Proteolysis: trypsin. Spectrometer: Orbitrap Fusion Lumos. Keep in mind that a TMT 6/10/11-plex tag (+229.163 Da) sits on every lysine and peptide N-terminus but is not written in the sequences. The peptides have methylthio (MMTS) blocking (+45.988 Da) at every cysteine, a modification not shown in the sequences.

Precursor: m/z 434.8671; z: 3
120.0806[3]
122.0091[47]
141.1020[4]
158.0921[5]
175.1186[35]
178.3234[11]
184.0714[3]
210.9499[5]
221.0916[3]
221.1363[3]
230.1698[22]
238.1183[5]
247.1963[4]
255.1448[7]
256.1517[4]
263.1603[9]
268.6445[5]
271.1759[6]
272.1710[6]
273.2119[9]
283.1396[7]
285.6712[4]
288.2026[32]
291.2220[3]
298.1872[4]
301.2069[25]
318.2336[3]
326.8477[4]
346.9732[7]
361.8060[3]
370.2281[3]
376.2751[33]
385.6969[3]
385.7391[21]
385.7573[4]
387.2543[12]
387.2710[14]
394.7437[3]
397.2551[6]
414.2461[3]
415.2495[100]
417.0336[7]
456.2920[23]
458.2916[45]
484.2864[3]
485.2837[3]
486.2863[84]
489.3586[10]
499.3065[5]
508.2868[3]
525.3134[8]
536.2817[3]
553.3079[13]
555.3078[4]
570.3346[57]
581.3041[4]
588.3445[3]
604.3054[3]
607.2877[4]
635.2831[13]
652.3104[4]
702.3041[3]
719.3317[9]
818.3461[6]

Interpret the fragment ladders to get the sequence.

In neutral form, the 3+ precursor at m/z 434.8671 has a mass of 1301.579 Da.

y series, C-terminal residue first, counted from water plus a proton (19.018):
y1 175.1186: +156.1008 = R
y2 288.2026: +113.0840 = L/I
y3 387.2710: +99.0684 = V
How far from the last y ion to MH+? 915.32 = an open gap

b series, N-terminal end first, starting from the mass of a proton (1.007):
b1 301.2069: +300.1996 = A with the terminal +229.16
b2 415.2495: +114.0426 = N
b3 486.2863: +71.0368 = A
b4 635.2831: +148.9968 = C(+45.99)

From b 635.2831, y 387.2710 and the neutral mass: 281.04 = an open gap

Sequence with mass gaps: ANAC(281.04 Da)VLR. Read L as L or I.

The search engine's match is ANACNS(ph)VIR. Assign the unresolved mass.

281.04: NS(ph), 281.041 by calculation
Whole peptide: calculated 1301.582 Da, measured 1301.579.

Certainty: 0.99
Ion assignments:
y1: 175.1186
y2: 288.2026
y3: 387.2710
b1: 301.2069
b2: 415.2495
b3: 486.2863
b4: 635.2831
y1-NH3: 158.0921
y2-NH3: 271.1759
y4-H3PO4: 456.2920
y5-H3PO4: 570.3346
y5-H3PO4++: 285.6712
y6-H3PO4: 719.3317
b6-H3PO4: 818.3461
a1: 273.2119
a2: 387.2543
a3: 458.2916
a4: 607.2877
whole tag: 230.1698